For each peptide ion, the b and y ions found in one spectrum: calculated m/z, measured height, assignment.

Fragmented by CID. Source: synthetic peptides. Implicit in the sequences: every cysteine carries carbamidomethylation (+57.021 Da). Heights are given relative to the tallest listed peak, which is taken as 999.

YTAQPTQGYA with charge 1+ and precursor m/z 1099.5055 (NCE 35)
310.140 2 y3
438.198 38 y4
464.214 38 b4
539.246 10 y5
561.267 5 b5
636.299 999 y6
662.314 64 b6
764.357 106 y7
790.373 252 b7
835.394 60 y8
847.394 123 b8
936.442 2 y9
1010.458 519 b9

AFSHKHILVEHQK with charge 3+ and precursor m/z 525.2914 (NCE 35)
147.113 1 y1
206.619 2 y3++
219.113 93 b2
222.106 14 b4++
271.140 3 y4++
275.171 55 y2
286.153 1 b5++
306.145 30 b3
320.674 14 y5++
354.682 31 b6++
377.216 96 y6++
411.224 478 b7++
412.230 173 y3
433.758 127 y7++
443.204 42 b4
502.288 270 y8++
517.301 182 b9++
541.273 161 y4
566.335 59 y9++
571.299 113 b5
581.822 106 b10++
634.865 245 y10++
640.341 508 y5
650.352 462 b11++
678.381 999 y11++
708.358 32 b6
714.381 399 b12++
751.915 54 y12++
753.425 503 y6
821.442 56 b7
866.509 68 y7
934.526 12 b8
1003.568 42 y8
1033.594 11 b9
1131.663 11 y9
1162.637 10 b10
1299.696 1 b11

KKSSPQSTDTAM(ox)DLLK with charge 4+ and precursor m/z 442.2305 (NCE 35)
129.102 15 b2++
144.425 1 b4+++
147.113 62 y1
187.144 10 y3++
216.134 4 b4++
219.462 5 b6+++
244.658 10 y4++
248.473 4 b7+++
257.197 8 b2
260.197 73 y2
264.661 3 b5++
282.156 2 b8+++
318.175 180 y5++
320.498 27 b9+++
328.690 23 b6++
344.229 5 b3
353.694 91 y6++
354.180 87 b10+++
372.206 986 b7++
373.281 83 y3
377.860 338 b11+++
404.218 67 y7++
422.730 78 b8++
426.871 418 b12+++
431.261 298 b4
461.731 5 y8++
488.308 448 y4
502.908 86 b14+++
512.255 4 y9++
528.314 8 b5
530.767 456 b10++
540.603 185 b15+++
546.607 28 y15+++
555.771 19 y10++
566.286 280 b11++
619.800 3 y11++
635.343 999 y5
639.803 12 b12++
656.373 9 b6
668.327 2 y12++
697.317 78 b13++
706.380 52 y6
743.405 2 b7
753.859 73 b14++
755.359 15 y14++
807.428 3 y7
810.401 1 b15++
819.406 1 y15++
844.452 1 b8
922.455 1 y8
959.479 1 b9

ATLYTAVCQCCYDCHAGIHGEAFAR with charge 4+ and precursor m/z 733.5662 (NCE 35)
246.156 20 y2
263.133 18 y7+++
286.176 78 b3
297.156 28 y5++
300.828 13 y8+++
319.835 2 y9+++
343.514 25 y10+++
389.200 36 y11+++
393.224 44 y3
394.196 65 y7++
442.544 63 y12+++
449.239 170 b4
464.262 64 y4
479.249 51 y9++
535.241 86 y14+++
550.287 129 b5
583.297 97 y11++
588.584 192 y15+++
593.304 64 y5
621.324 270 b6
641.928 341 y16+++
650.326 154 y6
663.312 327 y12++
684.614 736 y17+++
720.393 316 b7
737.957 25 y18+++
780.320 47 b20+++
787.385 76 y7
802.357 196 y14++
823.334 80 b21+++
847.013 30 b22+++
880.423 79 b8
882.372 57 y15++
882.696 57 y22+++
896.036 44 b23+++
900.469 35 y8
919.715 53 b24+++
920.391 999 y23+++
952.365 43 b15++
957.490 137 y9
962.388 282 y16++
1008.482 86 b9
1026.417 103 y17++
1028.527 59 y10
1106.432 142 y18++
1141.466 4 b19++
1155.967 11 y19++
1165.586 20 y11
1168.513 10 b10
1191.485 56 y20++
1234.498 5 b21++
1323.541 4 y22++
1325.617 3 y12
1328.543 19 b11
1430.607 3 y24++
1440.644 4 y13
1491.607 16 b12
1606.633 10 b13

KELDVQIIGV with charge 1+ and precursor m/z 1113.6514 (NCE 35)
371.229 23 b3
401.276 1 y4
486.256 47 b4
529.334 6 y5
585.324 116 b5
628.403 12 y6
713.383 96 b6
826.467 466 b7
856.514 8 y8
939.551 999 b8
985.556 2 y9
996.572 197 b9

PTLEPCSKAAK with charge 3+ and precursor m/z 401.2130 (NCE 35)
147.113 27 y1
199.108 128 b2
209.145 5 y4++
218.150 10 y2
252.661 10 y5++
289.187 38 y3
312.192 19 b3
332.676 6 y6++
381.202 999 y7++
417.282 11 y4
441.234 215 b4
457.226 6 b8++
492.745 45 b9++
502.266 613 y9++
504.314 90 y5
528.263 55 b10++
538.287 38 b5
552.790 441 y10++
664.345 24 y6
698.318 11 b6
761.397 263 y7
785.350 8 b7
890.440 26 y8
913.445 2 b8
984.482 1 b9

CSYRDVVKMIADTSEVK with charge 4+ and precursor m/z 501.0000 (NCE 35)
147.113 56 y1
188.116 26 y3++
246.181 530 y2
248.070 59 b2
282.155 99 y5++
284.121 50 b4++
336.836 40 b8+++
339.669 79 y6++
341.634 191 b5++
374.534 64 y10+++
375.187 120 y7++
375.224 120 y3
391.169 186 b6++
407.557 77 y11+++
411.133 144 b3
418.211 99 b10+++
431.729 82 y8++
440.579 42 y12+++
440.703 42 b7++
441.890 216 b11+++
462.256 617 y4
480.232 999 b12+++
504.750 13 b8++
513.915 240 b13+++
530.956 569 y14+++
542.925 75 b14+++
561.297 176 y10++
563.304 794 y5
567.234 73 b4
570.270 227 b9++
585.310 408 y15+++
610.831 273 y11++
614.321 252 y16+++
626.812 294 b10++
660.366 199 y12++
662.331 406 b11++
678.330 593 y6
682.261 135 b5
717.879 44 y13++
719.844 546 b12++
749.368 211 y7
770.368 184 b13++
781.330 87 b6
795.930 40 y14++
813.884 39 b14++
862.452 78 y8
877.461 6 y15++
878.406 89 b15++
880.398 213 b7
927.940 4 b16++
993.492 35 y9
1008.493 31 b8
1121.587 11 y10

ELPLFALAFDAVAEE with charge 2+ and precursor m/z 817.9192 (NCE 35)
243.134 85 b2
277.103 127 y2
348.140 117 y3
447.209 75 y4
453.271 79 b4
518.246 114 y5
600.339 497 b5
633.273 527 y6
671.376 999 b6
780.341 557 y7
784.460 879 b7
851.378 785 y8
855.497 434 b8
964.462 277 y9
1002.566 793 b9
1035.499 213 y10
1117.593 138 b10
1182.568 153 y11
1188.630 98 b11
1287.698 429 b12
1295.652 26 y12
1358.735 235 b13
1392.705 89 y13
1487.778 150 b14

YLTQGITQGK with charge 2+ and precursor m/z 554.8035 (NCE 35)
204.134 31 y2
277.155 127 b2
302.177 1 y6++
332.193 24 y3
366.206 3 y7++
378.202 64 b3
416.730 141 y8++
433.241 129 y4
473.272 14 y9++
506.261 42 b4
546.325 999 y5
563.282 5 b5
603.346 158 y6
676.366 50 b6
731.405 85 y7
777.414 14 b7
832.452 447 y8
905.473 30 b8
945.536 16 y9
962.494 23 b9

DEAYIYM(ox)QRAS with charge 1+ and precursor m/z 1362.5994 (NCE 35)
461.247 13 y4
479.177 7 b4
592.261 8 b5
608.282 4 y5
755.325 20 b6
771.345 13 y6
884.429 15 y7
902.360 14 b7
1030.419 12 b8
1047.493 14 y8
1118.530 361 y9
1186.520 93 b9
1247.573 999 y10
1257.557 170 b10

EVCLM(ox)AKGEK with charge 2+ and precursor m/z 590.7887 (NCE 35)
229.118 39 b2
276.155 73 y2
333.177 253 y3
340.176 32 y6++
389.149 126 b3
453.215 34 b8++
461.272 170 y4
476.733 856 y8++
502.233 136 b4
517.736 218 b9++
526.267 999 y9++
532.309 308 y5
649.268 62 b5
679.344 320 y6
720.305 100 b6
792.428 478 y7
848.400 72 b7
905.422 102 b8
952.459 270 y8
1034.464 331 b9
1051.527 342 y9

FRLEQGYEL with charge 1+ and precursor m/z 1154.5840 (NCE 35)
417.261 33 b3
424.208 17 y3
481.229 25 y4
546.303 449 b4
609.288 50 y5
674.362 81 b5
731.383 121 b6
738.330 10 y6
851.415 52 y7
894.447 186 b7
1007.516 85 y8
1023.489 999 b8

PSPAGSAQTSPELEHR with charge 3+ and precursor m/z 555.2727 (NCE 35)
175.119 4 y1
185.092 85 b2
221.114 1 y3++
277.656 9 y4++
282.145 3 b3
312.178 21 y2
353.182 21 b4
390.704 153 y6++
410.203 9 b5
434.220 51 y7++
441.220 19 y3
484.743 20 y8++
497.235 26 b6
554.305 1 y4
568.273 8 b7
584.291 20 y10++
627.807 18 y11++
656.318 141 y12++
683.347 14 y5
691.837 55 y13++
696.331 19 b8
740.363 999 y14++
745.350 11 b15++
780.400 187 y6
783.879 111 y15++
797.379 14 b9
867.432 28 y7
884.411 21 b10
968.480 20 y8
1096.538 5 y9
1110.506 5 b12
1167.575 3 y10
1223.590 1 b13
1352.633 2 b14